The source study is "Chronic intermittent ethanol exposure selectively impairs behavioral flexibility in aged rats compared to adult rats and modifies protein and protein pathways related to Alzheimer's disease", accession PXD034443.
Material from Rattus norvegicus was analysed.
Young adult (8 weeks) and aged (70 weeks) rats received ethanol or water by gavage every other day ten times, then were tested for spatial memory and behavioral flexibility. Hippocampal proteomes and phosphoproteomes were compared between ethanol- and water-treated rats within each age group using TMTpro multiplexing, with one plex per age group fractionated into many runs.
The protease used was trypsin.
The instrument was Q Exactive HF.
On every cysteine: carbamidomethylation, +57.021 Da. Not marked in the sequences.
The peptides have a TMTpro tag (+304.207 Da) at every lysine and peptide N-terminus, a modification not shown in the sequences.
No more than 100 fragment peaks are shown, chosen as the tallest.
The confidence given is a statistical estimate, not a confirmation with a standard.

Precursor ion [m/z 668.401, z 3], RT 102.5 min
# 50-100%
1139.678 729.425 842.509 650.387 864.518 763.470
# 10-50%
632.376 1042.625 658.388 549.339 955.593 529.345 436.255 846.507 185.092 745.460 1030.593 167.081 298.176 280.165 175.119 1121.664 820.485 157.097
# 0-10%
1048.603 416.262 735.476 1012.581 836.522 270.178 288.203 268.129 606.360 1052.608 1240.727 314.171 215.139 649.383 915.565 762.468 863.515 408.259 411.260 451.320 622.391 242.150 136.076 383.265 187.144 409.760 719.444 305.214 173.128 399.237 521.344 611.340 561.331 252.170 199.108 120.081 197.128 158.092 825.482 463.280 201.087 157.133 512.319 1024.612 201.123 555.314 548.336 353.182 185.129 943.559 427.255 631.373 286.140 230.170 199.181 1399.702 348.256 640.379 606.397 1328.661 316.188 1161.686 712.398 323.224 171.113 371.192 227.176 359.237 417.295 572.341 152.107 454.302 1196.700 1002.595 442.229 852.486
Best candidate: MLTLTPSILAELQLR (near certain)
Modified residues: only the fixed ones
Theoretical neutral mass: 2002.1821 Da
Intensity explained: 91%
Bonds covered: 14 of 14
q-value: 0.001
Measured neutral mass: 2002.181 Da
Termini: one end was not made by the enzyme
Stretches of unproven order: none
Fragment matches: int PS-CO 157.097 | int LA-CO 157.133 | y1-NH3 158.092 | int PS-H2O 167.081 | int TP-CO 171.113 | int SI-CO 173.128 | y1 175.119 | int PS 185.092 | int LA 185.129 | int LT-CO 187.144 | int LT-H2O 197.128 | int TP 199.108 | int IL-CO 199.181 | int AE 201.087 | int SI 201.123 | int LT 215.139 | int IL 227.176 | int LQ 242.150 | int TPS-H2O 268.129 | int PSI-H2O 280.165 | int TPS 286.140 | y2 288.203 | int PSI 298.176 | intact tag 305.214 | int LAE 314.171 | int TLT 316.188 | int ELQ-H2O 353.182 | int ELQ 371.192 | y3-NH3 399.237 | a1 408.259 | int PSIL 411.260 | y3 416.262 | int ILAE 427.255 | b1 436.255 | int AELQ 442.229 | y4-NH3 512.319 | a2 521.344 | y4 529.345 | b2 549.339 | int PSILAE 611.340 | a3 622.391 | b3-H2O 632.376 | y5-H2O 640.379 | b3 650.387 | y5 658.388 | y6-NH3 712.398 | y6 729.425 | a4 735.476 | b4-H2O 745.460 | b4 763.470 | y7-NH3 825.482 | a5 836.522 | y7 842.509 | b5-H2O 846.507 | b5 864.518 | b6-H2O 943.559 | y8 955.593 | y9-H2O 1024.612 | b7-H2O 1030.593 | y9 1042.625 | b7 1048.603 | y10-H2O 1121.664 | y10 1139.678 | b8 1161.686 | y11 1240.727